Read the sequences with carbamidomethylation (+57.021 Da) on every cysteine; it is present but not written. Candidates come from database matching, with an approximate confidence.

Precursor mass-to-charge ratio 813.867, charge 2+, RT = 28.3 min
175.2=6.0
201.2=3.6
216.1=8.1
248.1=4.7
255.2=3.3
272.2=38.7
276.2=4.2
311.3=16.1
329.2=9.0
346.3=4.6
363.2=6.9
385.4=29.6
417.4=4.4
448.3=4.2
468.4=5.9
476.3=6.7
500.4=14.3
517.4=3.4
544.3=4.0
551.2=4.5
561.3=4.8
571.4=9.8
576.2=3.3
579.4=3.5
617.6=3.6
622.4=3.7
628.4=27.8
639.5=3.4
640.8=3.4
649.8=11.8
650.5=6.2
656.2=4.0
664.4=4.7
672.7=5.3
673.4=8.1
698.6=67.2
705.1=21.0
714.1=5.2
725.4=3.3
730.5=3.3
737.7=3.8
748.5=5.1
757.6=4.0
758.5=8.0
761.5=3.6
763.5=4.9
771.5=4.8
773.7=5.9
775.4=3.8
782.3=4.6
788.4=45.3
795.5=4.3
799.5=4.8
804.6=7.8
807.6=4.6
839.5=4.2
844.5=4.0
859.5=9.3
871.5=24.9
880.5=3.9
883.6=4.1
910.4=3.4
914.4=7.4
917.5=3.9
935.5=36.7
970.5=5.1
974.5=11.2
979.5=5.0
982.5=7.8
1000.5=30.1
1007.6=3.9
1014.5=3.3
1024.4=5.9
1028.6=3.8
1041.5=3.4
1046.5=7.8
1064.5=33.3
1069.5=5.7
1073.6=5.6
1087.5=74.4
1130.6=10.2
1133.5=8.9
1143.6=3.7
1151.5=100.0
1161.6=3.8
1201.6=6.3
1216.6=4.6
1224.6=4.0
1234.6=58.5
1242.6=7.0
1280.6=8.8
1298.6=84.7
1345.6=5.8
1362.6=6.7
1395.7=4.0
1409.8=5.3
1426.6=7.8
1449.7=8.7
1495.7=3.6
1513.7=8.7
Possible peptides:
1) ISQFSEM(+15.99)CGADIPR: 0.99
Modified residues: oxidation on M7
Monoisotopic mass: 1625.7178 Da
Intensity explained: 50%
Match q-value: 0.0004
Precursor neutral mass: 1625.719 Da
Peaks accounted for: y1 (175.2) | b2 (201.2) | y2-NH3 (255.2) | y2 (272.2) | b3-H2O (311.3) | b3 (329.2) | y3 (385.4) | a4 (448.3) | b4 (476.3) | y4 (500.4) | y5 (571.4) | y6 (628.4) | y11(2+) (649.8) | a6 (664.4) | y12-H2O(2+) (705.1) | y7 (788.4) | b7 (839.5) | y8-H2O (917.5) | y8 (935.5) | b8-NH3 (982.5) | y9-H2O (1046.5) | y9 (1064.5) | y10-H2O (1133.5) | y10 (1151.5) | b11-H2O (1224.6) | b11 (1242.6) | y11-H2O (1280.6) | y11 (1298.6) | y12 (1426.6) | y13-H2O (1495.7) | y13 (1513.7)

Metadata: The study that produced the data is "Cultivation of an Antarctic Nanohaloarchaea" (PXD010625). The sample: run type: fraction series; organism: Candidatus Nanohaloarchaeum antarcticus with Halorubrum lacusprofundi (enrichment co-culture); material: cells (whole cell protein extract); extract: SDS-PAGE gel slice, in-gel trypsin digest; fraction: gel slice below 52 kDa. The proteins underwent trypsin digestion. Acquisition was done on Orbitrap Fusion Lumos. Fragment masses are of low resolution, good to about 0.5 m/z.